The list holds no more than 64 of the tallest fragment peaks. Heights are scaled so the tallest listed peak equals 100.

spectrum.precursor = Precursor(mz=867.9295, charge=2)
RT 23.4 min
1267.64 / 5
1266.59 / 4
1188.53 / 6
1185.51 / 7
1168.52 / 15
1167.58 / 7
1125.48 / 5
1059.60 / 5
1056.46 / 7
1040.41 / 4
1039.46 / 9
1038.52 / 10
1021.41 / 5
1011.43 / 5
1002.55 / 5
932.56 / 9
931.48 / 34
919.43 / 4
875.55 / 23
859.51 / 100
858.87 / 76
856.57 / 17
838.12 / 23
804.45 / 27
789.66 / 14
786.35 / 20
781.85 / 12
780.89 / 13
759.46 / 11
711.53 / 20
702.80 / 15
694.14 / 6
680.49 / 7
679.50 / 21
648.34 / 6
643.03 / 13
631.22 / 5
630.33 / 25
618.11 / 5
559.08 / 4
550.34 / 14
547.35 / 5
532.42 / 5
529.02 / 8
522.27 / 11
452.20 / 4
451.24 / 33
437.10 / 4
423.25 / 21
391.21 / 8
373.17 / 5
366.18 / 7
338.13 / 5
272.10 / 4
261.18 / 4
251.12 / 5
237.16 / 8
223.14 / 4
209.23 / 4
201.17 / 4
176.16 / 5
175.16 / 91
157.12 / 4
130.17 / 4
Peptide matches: {"LSLHVEHDAGERTDR": 0.99}
Precursor mass error: -0.0 ppm
Explained intensity: 61%
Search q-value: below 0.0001
Peak identities:
* 157.12 = y1-18
* 175.16 = y1
* 201.17 = b2
* 272.10 = y2-18
* 373.17 = y3-18
* 391.21 = y3
* 423.25 = a4
* 451.24 = b4
* 452.20 = b4 13C
* 522.27 = a5
* 529.02 = y9^2+
* 532.42 = b5-18
* 547.35 = y4
* 550.34 = b5
* 643.03 = y11^2+
* 679.50 = b6
* 680.49 = b6 13C
* 711.53 = y12^2+
* 780.89 = b14^2+
* 786.35 = y7-18
* 804.45 = y7
* 858.87 = precursor-18^2+
* 919.43 = y8
* 931.48 = b8
* 932.56 = b8 13C
* 1002.55 = b9
* 1038.52 = y9-18
* 1056.46 = y9
* 1059.60 = b10
* 1167.58 = y10-18
* 1168.52 = y10-17
* 1185.51 = y10
* 1188.53 = b11
* 1266.59 = y11-18
* 1267.64 = y11-17

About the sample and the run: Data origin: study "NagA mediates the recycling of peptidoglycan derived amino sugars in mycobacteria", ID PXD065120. The sample is from Mycolicibacterium smegmatis. Recorded for this sample: material: whole cells; medium: Middlebrook 7H9; time: mid-exponential phase (OD600 0.8); genotype: wild type. The digestion used trypsin. The data come from Orbitrap Fusion. Expect fragment mass errors of up to 0.5 m/z.